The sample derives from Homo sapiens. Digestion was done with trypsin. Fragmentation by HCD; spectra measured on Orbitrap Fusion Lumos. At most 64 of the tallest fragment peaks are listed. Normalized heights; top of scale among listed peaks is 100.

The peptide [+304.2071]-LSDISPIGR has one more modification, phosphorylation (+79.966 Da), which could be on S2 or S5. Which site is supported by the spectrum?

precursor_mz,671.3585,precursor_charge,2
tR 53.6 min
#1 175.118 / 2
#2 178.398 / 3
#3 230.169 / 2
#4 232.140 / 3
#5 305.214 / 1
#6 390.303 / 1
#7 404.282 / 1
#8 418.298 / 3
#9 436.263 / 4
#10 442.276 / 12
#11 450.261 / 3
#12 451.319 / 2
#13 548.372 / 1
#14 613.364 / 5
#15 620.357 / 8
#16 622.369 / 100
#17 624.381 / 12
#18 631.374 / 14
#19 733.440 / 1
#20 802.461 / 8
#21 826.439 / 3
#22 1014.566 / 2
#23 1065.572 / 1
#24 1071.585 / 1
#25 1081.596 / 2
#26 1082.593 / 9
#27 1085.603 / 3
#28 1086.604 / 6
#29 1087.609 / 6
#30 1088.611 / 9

The location is S5: [+304.2071]-LSDIS[+79.9663]PIGR. The modification must be on S5, not on S2, to fit b3 at 620.357 and b4 at 733.440.

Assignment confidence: firm
Assignments:
  175.12 y1
  232.14 y2
  442.28 y4
  418.30 b1
  620.36 b3
  733.44 b4
  624.38 y6-98
  826.44 y8-98
  802.46 b5-98
  390.30 a1
  622.37 precursor-98^2+
  305.21 cleaved tag